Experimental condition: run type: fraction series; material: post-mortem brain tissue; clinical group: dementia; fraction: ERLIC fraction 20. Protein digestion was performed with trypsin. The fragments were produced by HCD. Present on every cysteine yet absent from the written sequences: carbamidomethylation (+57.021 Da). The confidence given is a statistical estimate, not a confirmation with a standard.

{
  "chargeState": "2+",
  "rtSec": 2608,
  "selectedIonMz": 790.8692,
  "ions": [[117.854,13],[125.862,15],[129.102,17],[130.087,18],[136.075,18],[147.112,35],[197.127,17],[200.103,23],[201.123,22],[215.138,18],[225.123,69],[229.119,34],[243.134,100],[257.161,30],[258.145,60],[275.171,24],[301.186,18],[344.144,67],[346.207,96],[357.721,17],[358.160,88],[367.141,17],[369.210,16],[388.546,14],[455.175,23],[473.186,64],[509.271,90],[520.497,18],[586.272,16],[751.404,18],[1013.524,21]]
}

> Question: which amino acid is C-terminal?
Lysine, i.e. K.

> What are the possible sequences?
(ac)-SIDDLEDELYAQK [99%]

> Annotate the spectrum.
147.11 = y1, 275.17 = y2, 346.21 = y3, 509.27 = y4, 751.40 = y6, 243.13 = b2, 358.16 = b3, 473.19 = b4, 586.27 = b5, 129.10 = y1-H2O, 130.09 = y1-NH3, 257.16 = y2-H2O, 258.15 = y2-NH3, 225.12 = b2-H2O, 455.18 = b4-H2O, 215.14 = a2, 200.10 = internal AQ, 201.12 = internal ID-CO, 229.12 = internal ID, 344.14 = internal IDD, 136.08 = immonium Y

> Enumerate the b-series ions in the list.
b2, b3, b4 and b5.

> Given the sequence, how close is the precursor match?
theoretical_mz=790.8700; error=-0.9 ppm.

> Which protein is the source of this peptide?
Tropomyosin alpha-1 chain (TPM1, P09493), residues 252 to 264.